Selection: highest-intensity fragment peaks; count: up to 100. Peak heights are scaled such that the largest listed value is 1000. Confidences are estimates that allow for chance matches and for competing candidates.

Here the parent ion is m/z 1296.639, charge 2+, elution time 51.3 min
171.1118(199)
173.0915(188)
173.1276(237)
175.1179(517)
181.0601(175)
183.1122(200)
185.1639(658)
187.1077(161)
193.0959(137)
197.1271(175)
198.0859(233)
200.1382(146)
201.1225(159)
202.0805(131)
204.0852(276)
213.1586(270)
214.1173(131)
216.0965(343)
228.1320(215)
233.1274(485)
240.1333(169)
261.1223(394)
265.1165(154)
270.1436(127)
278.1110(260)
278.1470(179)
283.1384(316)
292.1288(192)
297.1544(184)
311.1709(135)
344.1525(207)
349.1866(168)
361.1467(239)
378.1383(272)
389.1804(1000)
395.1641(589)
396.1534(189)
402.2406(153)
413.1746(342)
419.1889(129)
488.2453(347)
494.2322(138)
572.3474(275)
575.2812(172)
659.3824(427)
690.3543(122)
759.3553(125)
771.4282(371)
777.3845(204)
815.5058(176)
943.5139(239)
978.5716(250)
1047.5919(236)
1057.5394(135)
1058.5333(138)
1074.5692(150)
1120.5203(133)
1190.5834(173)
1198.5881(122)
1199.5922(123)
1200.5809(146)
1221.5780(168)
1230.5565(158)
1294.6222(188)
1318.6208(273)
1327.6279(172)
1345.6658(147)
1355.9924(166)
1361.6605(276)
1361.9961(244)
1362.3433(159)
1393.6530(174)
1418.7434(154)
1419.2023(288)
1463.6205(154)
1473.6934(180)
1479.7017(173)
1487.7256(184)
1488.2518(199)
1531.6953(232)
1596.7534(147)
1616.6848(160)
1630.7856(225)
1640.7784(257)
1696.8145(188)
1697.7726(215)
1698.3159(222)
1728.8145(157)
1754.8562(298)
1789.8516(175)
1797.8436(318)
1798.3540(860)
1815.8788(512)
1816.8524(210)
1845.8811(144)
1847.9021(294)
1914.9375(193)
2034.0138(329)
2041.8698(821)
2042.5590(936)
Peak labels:
175.1179	y_1
771.4282	y_7
943.5139	y_9
1058.5333	y_10
1318.6208	y_12
1630.7856	y_15
1815.8788	y_17
1914.9375	y_18
777.3845	b_7
1797.8436	y_17-H2O
759.3553	b_7-H2O
Call: EFSSQVVGQVNVEMDATPGIDLTR (confidence 0.90)
Mods: none
Molecular formula: C110H178N30O40S
Monoisotopic mass: 2591.2537 Da
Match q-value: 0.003
Neutral mass: 2591.263 Da

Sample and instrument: This sample is of Mustela nigripes origin. Digestion enzyme: trypsin.